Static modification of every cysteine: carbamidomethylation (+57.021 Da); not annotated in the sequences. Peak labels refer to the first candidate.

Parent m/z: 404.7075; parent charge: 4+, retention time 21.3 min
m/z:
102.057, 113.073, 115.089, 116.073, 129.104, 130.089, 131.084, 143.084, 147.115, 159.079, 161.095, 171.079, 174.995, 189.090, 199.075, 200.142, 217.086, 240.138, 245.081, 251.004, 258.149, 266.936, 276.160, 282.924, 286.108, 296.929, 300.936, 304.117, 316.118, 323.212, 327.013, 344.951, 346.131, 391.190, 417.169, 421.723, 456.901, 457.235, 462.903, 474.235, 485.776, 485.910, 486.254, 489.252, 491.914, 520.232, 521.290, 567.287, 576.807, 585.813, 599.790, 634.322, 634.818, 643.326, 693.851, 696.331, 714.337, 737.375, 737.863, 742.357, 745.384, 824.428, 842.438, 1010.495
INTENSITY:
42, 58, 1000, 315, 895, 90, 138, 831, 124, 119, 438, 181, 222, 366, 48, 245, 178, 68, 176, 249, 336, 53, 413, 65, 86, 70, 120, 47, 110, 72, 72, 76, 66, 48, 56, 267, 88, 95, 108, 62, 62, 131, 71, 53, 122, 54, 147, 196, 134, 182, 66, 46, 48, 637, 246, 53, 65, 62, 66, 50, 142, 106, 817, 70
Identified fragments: y1 at 147.115 | y2 at 276.160 | y3 at 391.190 | y4 at 520.232 | y6 at 745.384 | y7 at 842.438 | y7(2+) at 421.723 | y8(2+) at 485.776 | y9(2+) at 521.290 | y10(2+) at 585.813 | y11(2+) at 643.326 | y12(2+) at 693.851 | y12(3+) at 462.903 | y13(2+) at 737.375 | y13(3+) at 491.914 | b2 at 143.084 | y1-18 at 129.104 | y1-17 at 130.089 | y2-18 at 258.149 | y7-18 at 824.428 | y10-18(2+) at 576.807 | y11-18(2+) at 634.322 | y11-17(2+) at 634.818 | a2 at 115.089 | internal-AS-28 at 131.084 | internal-AS at 159.079 | internal-ST-28 at 161.095 | internal-ST-18 at 171.079 | internal-ST at 189.090 | internal-TD-18 at 199.075 | internal-AK at 200.142 | internal-TD at 217.086 | internal-DE at 245.081 | internal-STD-18 at 286.108 | internal-STD at 304.117 | internal-DEA at 316.118 | internal-KPP at 323.212 | internal-TDE at 346.131 | internal-TDEA at 417.169 | internal-PPKED at 567.287 | internal-PPKEDE at 696.331 | imm. E at 102.057
ID: AASTDEAKPPKEDEK
ID confidence: secure, 99%
Modified residues: none
Molecular formula: C67H110N18O28
Species: Brochothrix thermosphacta
Neutral mass: 1614.801 Da

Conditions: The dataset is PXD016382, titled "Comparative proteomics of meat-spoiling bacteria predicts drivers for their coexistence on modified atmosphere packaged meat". Sample conditions: material: bacterial cells; medium: meat simulation medium; time: exponential growth phase. Peptides were generated by digestion with trypsin. Spectra from Q Exactive HF-X, fragmentation method HCD.